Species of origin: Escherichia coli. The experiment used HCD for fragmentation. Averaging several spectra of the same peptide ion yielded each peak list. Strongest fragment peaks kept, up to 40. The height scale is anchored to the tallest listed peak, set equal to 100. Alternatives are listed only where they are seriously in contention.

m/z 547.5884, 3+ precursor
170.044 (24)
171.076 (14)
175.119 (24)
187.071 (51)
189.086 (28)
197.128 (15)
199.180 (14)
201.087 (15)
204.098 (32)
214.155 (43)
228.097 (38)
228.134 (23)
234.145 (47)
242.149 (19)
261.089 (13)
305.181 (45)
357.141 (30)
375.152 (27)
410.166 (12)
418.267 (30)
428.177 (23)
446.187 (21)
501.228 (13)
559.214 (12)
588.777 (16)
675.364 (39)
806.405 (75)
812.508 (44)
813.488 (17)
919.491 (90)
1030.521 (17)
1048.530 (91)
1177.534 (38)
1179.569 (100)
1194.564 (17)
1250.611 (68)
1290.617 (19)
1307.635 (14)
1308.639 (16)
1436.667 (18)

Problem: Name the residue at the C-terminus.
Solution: Residue: lysine (K).

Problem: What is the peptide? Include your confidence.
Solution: STGEAM(+15.99)ELMEQLASK
Posterior probability: 0.99
Close rivals: nothing close

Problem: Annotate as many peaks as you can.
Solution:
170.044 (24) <?>
171.076 (14) <b2-H2O+>
175.119 (24) <?>
187.071 (51) <internal GE>
189.086 (28) <b2+>
197.128 (15) <?>
199.180 (14) <?>
201.087 (15) <internal EA>
204.098 (32) <?>
214.155 (43) <internal QL-CO>
228.097 (38) <b3-H2O+>
228.134 (23) <?>
234.145 (47) <y2+>
242.149 (19) <internal QL>
261.089 (13) <internal ME>
305.181 (45) <y3+>
357.141 (30) <b4-H2O+>
375.152 (27) <b4+>
410.166 (12) <?>
418.267 (30) <y4+>
428.177 (23) <b5-H2O+>
446.187 (21) <b5+>
501.228 (13) <?>
559.214 (12) <?>
588.777 (16) <?>
675.364 (39) <y6+>
806.405 (75) <y7+>
812.508 (44) <?>
813.488 (17) <?>
919.491 (90) <y8+>
1030.521 (17) <y9-H2O+>
1048.530 (91) <y9+>
1177.534 (38) <?>
1179.569 (100) <?>
1194.564 (17) <?>
1250.611 (68) <?>
1290.617 (19) <?>
1307.635 (14) <?>
1308.639 (16) <?>
1436.667 (18) <?>

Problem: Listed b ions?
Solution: b2, b4 and b5.

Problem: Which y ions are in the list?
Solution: y2, y3, y4, y6, y7, y8 and y9.

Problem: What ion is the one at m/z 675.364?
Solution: m/z 675.364 corresponds to y6+, i.e. the last 6 residues (EQLASK), charge 1+.

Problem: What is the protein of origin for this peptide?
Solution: Multidrug efflux pump subunit AcrB (acrB, P31224), residues 836 to 850.